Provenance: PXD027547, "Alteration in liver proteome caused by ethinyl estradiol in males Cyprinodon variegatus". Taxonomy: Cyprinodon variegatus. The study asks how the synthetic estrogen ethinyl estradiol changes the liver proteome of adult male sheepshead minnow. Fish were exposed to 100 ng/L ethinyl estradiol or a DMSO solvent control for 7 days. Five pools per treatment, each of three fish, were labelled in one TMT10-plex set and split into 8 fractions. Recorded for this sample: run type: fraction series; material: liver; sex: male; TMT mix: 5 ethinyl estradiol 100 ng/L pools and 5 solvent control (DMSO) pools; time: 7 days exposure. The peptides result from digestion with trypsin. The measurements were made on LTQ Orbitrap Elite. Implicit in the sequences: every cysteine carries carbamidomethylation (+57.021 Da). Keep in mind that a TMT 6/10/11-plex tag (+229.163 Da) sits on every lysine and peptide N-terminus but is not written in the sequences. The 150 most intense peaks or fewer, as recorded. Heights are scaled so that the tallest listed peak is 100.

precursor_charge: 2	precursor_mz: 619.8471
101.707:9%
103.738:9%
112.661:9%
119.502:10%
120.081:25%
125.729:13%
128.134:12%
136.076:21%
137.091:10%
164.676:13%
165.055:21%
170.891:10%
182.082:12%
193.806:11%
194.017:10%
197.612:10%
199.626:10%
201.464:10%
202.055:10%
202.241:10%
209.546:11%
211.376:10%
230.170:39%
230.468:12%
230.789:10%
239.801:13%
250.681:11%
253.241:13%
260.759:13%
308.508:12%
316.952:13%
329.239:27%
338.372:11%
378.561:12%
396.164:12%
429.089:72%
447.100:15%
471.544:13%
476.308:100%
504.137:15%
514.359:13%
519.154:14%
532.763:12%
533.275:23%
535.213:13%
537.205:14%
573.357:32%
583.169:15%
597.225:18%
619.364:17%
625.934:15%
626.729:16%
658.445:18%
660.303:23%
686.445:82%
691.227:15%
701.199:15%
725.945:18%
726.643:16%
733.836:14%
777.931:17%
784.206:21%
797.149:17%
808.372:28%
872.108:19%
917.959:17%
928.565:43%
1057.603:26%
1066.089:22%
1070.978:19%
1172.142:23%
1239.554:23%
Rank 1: VFPLLEEY
Est. probability: 98%
Modified residues: only the fixed ones
Molecular formula: C58[13C]4H92N9[15N]O16
Calculated mass: 1237.6797 Da
Precursor error: -0.1 ppm
Matched intensity: 32%
Backbone bonds with an ion: 6 of 7
From protein: Phenylalanine-4-hydroxylase (A0A3Q2D4E9)
Measured neutral mass: 1237.680 Da
Residues the ladder does not order: L5-E6
Ions assigned:
120.08  immonium F
128.13  tag reporter
136.08  immonium Y
182.08  y1
230.17  cleaved tag
329.24  b1
476.31  b2
573.36  b3
658.45  a4
686.45  b4
928.57  b6
1057.60  b7